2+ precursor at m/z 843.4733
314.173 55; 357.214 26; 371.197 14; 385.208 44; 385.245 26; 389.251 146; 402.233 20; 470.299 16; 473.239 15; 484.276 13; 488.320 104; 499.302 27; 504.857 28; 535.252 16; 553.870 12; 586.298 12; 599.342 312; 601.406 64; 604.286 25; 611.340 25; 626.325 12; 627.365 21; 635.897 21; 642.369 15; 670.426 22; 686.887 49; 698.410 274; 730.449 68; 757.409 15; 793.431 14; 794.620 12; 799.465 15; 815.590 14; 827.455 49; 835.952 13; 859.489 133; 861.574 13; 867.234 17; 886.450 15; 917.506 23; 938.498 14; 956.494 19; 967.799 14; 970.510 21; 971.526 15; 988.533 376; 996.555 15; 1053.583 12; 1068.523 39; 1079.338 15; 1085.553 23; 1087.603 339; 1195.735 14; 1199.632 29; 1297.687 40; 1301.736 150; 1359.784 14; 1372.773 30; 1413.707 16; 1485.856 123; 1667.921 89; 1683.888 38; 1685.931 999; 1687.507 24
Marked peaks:
389.251  y_3
488.320  y_4
601.406  y_5
730.449  y_6
859.489  y_7
988.533  y_8
1087.603  y_9
1301.736  y_10
1372.773  y_11
686.887  y_11(2+)
1485.856  y_12
314.173  b_3
385.208  b_4
599.342  b_5
698.410  b_6
827.455  b_7
956.494  b_8
1297.687  b_11
642.369  y_10-H2O(2+)
1068.523  b_9-NH3
357.214  a_4
1685.931  parent
385.245  AK[hydroxyisobutyryl]V internal
Hits:
#1 AELAK[hydroxyisobutyryl]VEEEIVTLR (90%)
Chemical formula: C74H128N18O26
Precursor error: +4.3 ppm
Explained intensity: 81%
Backbone bonds with an ion: 10 of 13
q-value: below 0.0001
From protein: Tumor protein D54 (Tpd52l2, Q9CYZ2)
Protein positions: 51-64
Species: Mus musculus
Order not shown by the fragments: A1-E2, T12-R14

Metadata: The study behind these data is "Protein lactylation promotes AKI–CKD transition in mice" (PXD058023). The sample was taken from Mus musculus. Conditions of this sample: material: kidney. Digested with trypsin. Acquisition instrument: timsTOF Pro. Note that fragments of known charge are reported as if singly charged.